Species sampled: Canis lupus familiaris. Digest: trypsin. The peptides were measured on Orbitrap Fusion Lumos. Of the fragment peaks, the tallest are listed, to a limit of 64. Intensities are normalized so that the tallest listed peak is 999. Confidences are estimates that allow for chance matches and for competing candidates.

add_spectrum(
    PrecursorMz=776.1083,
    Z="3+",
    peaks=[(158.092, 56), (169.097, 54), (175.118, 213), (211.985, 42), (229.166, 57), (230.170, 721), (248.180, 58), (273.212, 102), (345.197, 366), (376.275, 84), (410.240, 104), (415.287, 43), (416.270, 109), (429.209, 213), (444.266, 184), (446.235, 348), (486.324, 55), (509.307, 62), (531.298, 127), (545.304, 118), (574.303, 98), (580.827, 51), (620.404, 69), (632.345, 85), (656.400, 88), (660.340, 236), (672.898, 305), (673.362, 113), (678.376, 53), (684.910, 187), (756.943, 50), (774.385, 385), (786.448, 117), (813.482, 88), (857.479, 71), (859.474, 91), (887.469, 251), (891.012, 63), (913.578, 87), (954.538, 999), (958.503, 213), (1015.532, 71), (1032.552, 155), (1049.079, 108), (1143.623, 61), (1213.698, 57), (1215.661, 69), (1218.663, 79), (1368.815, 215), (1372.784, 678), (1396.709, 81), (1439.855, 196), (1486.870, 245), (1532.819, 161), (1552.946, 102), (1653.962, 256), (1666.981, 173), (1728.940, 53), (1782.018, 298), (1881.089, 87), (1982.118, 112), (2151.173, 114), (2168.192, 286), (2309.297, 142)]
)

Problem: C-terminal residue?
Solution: Arginine (R).

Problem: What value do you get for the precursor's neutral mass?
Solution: 2325.303 Da, where the mass equals 3 times (m/z − 1.00728).

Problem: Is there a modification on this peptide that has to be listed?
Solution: Yes. To be listed: a TMT 6/10/11-plex tag on the N-terminus and a TMT 6/10/11-plex tag on K9.

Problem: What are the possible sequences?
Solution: [+229.1629]-DVSENLAGK[+229.1629]PALQVPSSR (confident)

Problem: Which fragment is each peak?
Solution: y9 at 954.54 | intact tag at 230.17 | b9 at 1372.78 | b5 at 774.39 | b1 at 345.20 | y4 at 446.24 | b13 at 1782.02 | b12 at 1653.96 | b6 at 887.47 | b4 at 660.34 | y11 at 1368.82 | y1 at 175.12 | y4-NH3 at 429.21 | b7 at 958.50 | y12 at 1439.86 | y11²⁺ at 684.91 | b2 at 444.27 | y14 at 1666.98 | b3 at 531.30 | y5 at 545.30 | y7 at 786.45 | y6 at 673.36 | y17 at 1982.12 | a2 at 416.27 | int(PALQ) at 410.24 | y13 at 1552.95 | a6 at 859.47 | y10²⁺ at 656.40 | b14 at 1881.09 | a4 at 632.35 | y8 at 857.48 | b8 at 1015.53 | int(PALQV) at 509.31 | y1-NH3 at 158.09 | int(AGK[+229.1629]) at 486.32 | int(PA) at 169.10 | b9-NH3²⁺ at 678.38 | int(GK[+229.1629]) at 415.29

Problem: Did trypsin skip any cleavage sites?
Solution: No missed cleavages.

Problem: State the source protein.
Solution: WAS/WASL interacting protein family member 2 (WIPF2, A0A8C0RUJ3), residues 102 to 119 (other genes whose proteins hold it: 1).

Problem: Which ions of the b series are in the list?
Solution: b1, b2, b3, b4, b5, b6, b7, b8, b9, b12, b13 and b14.